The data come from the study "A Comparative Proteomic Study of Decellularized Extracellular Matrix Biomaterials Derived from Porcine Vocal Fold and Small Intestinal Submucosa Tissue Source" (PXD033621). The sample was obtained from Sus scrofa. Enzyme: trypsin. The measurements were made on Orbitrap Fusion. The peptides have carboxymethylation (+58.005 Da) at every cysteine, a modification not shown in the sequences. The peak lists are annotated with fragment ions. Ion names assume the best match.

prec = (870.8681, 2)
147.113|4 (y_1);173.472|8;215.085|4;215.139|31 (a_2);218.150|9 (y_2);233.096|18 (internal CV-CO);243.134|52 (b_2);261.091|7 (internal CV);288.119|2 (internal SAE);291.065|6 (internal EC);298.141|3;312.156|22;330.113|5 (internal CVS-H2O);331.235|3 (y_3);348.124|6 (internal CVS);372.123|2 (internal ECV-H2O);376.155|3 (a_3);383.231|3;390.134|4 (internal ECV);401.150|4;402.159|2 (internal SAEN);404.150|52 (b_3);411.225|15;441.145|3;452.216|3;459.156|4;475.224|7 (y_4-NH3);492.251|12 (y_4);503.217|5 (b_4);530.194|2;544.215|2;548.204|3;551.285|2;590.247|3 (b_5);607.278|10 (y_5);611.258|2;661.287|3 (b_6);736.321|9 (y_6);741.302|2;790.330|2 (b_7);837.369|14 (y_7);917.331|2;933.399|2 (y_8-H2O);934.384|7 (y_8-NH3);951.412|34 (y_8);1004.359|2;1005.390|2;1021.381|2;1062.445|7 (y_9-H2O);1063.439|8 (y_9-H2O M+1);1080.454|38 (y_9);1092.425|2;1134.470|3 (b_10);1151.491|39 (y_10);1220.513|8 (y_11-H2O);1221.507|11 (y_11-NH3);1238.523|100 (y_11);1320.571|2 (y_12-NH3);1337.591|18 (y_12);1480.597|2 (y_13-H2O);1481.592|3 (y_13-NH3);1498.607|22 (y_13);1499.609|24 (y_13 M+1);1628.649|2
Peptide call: IECVSAENTEDCIAK
Confidence: near certain
Monoisotopic mass: 1739.7230 Da
Matched intensity: 87%
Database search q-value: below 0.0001
Observed mass: 1739.722 Da
Order not shown by the fragments: I1-E2